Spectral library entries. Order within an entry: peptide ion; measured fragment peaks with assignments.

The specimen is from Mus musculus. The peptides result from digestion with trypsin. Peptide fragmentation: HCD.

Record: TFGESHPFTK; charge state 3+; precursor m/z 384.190
[101.071, 16]
[102.055, 6] <immonium E>
[103.055, 4]
[110.072, 37] <immonium H>
[120.081, 99] <immonium F>
[122.072, 2]
[124.040, 4]
[129.102, 26] <y1-H2O>
[130.087, 18] <y1-NH3>
[132.081, 4]
[133.086, 2]
[141.066, 15]
[147.113, 19] <y1>
[150.066, 7]
[158.097, 8]
[159.077, 18] <internal GE-CO>
[160.112, 4]
[176.107, 15]
[177.103, 14] <internal FG-CO>
[179.093, 5]
[186.092, 2]
[187.072, 14] <internal GE>
[197.104, 11] <internal SH-CO>
[203.118, 6]
[205.097, 6] <internal FG>
[207.088, 4] <internal SH-H2O>
[208.072, 4]
[212.119, 3]
[212.140, 2]
[217.107, 3]
[217.134, 13] <internal PF-CO>
[221.129, 100] <a2>
[225.098, 17] <internal SH>
[230.150, 9] <y2-H2O>
[235.119, 5] <internal HP>
[245.129, 13] <internal PF>
[246.645, 4] <y4++>
[248.161, 28] <y2>
[249.124, 6] <b2>
[279.109, 3]
[315.174, 4] <y5++>
[328.165, 4] <internal PFT-H2O>
[336.130, 5] <internal ESH-H2O>
[346.176, 11] <internal PFT>
[354.140, 2] <internal ESH>
[358.690, 5] <y6++>
[364.175, 5]
[365.157, 5]
[367.196, 3]
[377.218, 2] <y3-H2O>
[393.152, 5]
[395.229, 10] <y3>
[411.162, 11] <internal GESH>
[451.722, 5] <y8++>
[474.272, 7] <y4-H2O>
[492.282, 51] <y4>
[530.237, 2]
[611.330, 5] <y5-H2O>
[627.289, 3]
[629.340, 2] <y5>
[655.284, 4]
[716.374, 8] <y6>
[738.321, 2] <b7-H2O>
[902.438, 5] <y8>
ID confidence: secure

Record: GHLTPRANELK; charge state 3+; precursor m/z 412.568
[102.055, 9] <immonium E>
[110.072, 32] <immonium H>
[122.072, 20]
[129.103, 99] <y1-H2O>
[130.087, 55] <y1-NH3>
[141.102, 100]
[143.118, 59]
[147.113, 52] <y1>
[150.066, 11]
[157.098, 5]
[167.093, 38] <a2>
[169.097, 44]
[171.113, 25]
[178.061, 33]
[187.145, 8]
[195.088, 73] <b2>
[215.139, 4]
[223.156, 5]
[237.135, 6]
[251.150, 7]
[260.197, 13] <y2>
[276.167, 6]
[290.161, 6] <b3-H2O>
[299.504, 6]
[308.172, 14] <b3>
[325.199, 10] <internal PRA>
[331.197, 4]
[346.151, 5]
[355.867, 4]
[375.698, 4]
[400.225, 4]
[404.263, 10]
[409.220, 4] <b4>
[417.225, 5]
[439.746, 8]
[440.247, 8]
[445.219, 5]
[448.751, 76]
[457.236, 5]
[460.242, 4]
[471.233, 4] <internal RANE>
[484.270, 19]
[532.798, 4]
[540.291, 8]
[566.306, 22]
[568.282, 9] <internal PRANE>
[572.304, 9]
[574.264, 4]
[637.341, 4]
[641.337, 9]
[653.376, 5]
[669.332, 12]
[722.395, 7]
[732.380, 5]
[750.389, 11]
[754.422, 18]
[768.402, 16]
[782.416, 20]
[799.443, 9]
[827.476, 7] <y7>
[839.438, 4]
[879.474, 5]
[896.496, 36]
[967.534, 8]
ID confidence: probable

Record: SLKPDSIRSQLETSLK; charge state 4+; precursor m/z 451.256
[101.071, 1] <immonium Q>
[102.055, 11] <immonium E>
[110.072, 3]
[120.081, 2]
[128.107, 2]
[129.102, 100] <y1-H2O>
[130.086, 18] <y1-NH3>
[136.076, 2]
[147.113, 25] <y1>
[155.118, 2]
[171.077, 2]
[173.129, 41] <a2>
[185.092, 2]
[185.165, 4]
[189.087, 3]
[197.128, 2]
[199.180, 2]
[201.123, 6] <b2>
[213.087, 4]
[226.155, 3]
[242.186, 3] <y2-H2O>
[244.166, 3]
[253.093, 2]
[260.197, 12] <y2>
[282.108, 2] <internal PDS-H2O>
[284.161, 2]
[300.119, 4] <internal PDS>
[311.208, 1] <b3-H2O>
[341.183, 2] <internal KPD>
[347.229, 9] <y3>
[366.177, 2]
[386.239, 2]
[401.235, 2]
[408.239, 3]
[442.750, 3]
[448.276, 15] <y4>
[456.748, 5]
[459.232, 2]
[492.780, 2] <b9++>
[501.292, 2]
[541.300, 2] <b5>
[544.322, 2]
[556.808, 5] <b10++>
[559.309, 6] <y5-H2O>
[565.273, 3]
[569.304, 2] <internal PDSIR>
[572.314, 3]
[577.319, 5] <y5>
[631.862, 2]
[673.364, 3]
[678.358, 2]
[728.395, 2] <b13++>
[728.891, 3] <y13-NH3++>
[737.400, 4] <y13++>
[737.901, 6] <y13++ isotope>
[756.400, 8]
[784.395, 14]
[815.474, 7]
[869.481, 4]
[897.480, 4]
[1026.524, 2]
ID confidence: secure